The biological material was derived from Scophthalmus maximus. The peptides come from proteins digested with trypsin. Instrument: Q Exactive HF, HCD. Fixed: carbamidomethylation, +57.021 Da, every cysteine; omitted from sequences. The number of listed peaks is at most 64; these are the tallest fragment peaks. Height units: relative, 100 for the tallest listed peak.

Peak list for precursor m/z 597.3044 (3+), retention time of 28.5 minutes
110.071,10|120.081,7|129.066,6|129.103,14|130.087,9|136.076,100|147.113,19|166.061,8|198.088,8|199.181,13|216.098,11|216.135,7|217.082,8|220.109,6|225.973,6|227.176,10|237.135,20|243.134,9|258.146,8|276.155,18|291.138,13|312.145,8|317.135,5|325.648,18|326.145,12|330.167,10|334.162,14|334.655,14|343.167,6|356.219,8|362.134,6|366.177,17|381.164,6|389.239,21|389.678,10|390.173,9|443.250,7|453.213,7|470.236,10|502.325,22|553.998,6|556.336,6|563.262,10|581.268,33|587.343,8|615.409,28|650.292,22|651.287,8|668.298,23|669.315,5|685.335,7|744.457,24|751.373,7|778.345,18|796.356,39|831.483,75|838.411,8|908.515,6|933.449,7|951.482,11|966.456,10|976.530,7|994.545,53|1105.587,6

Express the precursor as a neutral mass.
Applying (m/z − 1.00728) × 3 yields 1788.891 Da.

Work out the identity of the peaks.
* 147.113 = y1 +K
* 276.155 = y2 +E
* 389.239 = y3 +L
* 502.325 = y4 +L
* 615.409 = y5 +L
* 744.457 = y6 +E
* 831.483 = y7 +S
* 994.545 = y8 +Y
* 237.135 = b2 +VH
* 366.177 = b3 +E
* 453.213 = b4 +S
* 581.268 = b5 +Q
* 291.138 = b5^2
* 668.298 = b6 +S
* 334.655 = b6^2
* 796.356 = b7 +Q
* 129.103 = y1-18
* 130.087 = y1-17
* 258.146 = y2-18
* 976.530 = y8-18
* 1105.587 = y9-17
* 563.262 = b5-18
* 650.292 = b6-18
* 325.648 = b6-18^2
* 326.145 = b6-17^2
* 778.345 = b7-18
* 389.678 = b7-18^2
* 390.173 = b7-17^2
* 198.088 = internal SQ-18
* 199.181 = internal LL-28
* 216.098 = internal SQ
* 217.082 = internal ES
* 227.176 = internal LL
* 243.134 = internal EL
* 330.167 = internal SEL
* 356.219 = internal ELL
* 443.250 = internal SELL
* 110.071 = imm. H
* 136.076 = imm. Y

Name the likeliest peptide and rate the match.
{"VHESQSQYSELLLEK": "99%"}

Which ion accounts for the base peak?
m/z: 136.076 | Ion: imm. Y | Description: the immonium ion of tyrosine

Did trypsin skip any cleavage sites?
No, none.

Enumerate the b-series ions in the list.
b2, b3, b4, b5, b6 and b7.

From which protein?
Desmoplakin-like (F2P81_000545, A0A6A4TXT8), residues 1687 to 1701 (shared; other genes: 2).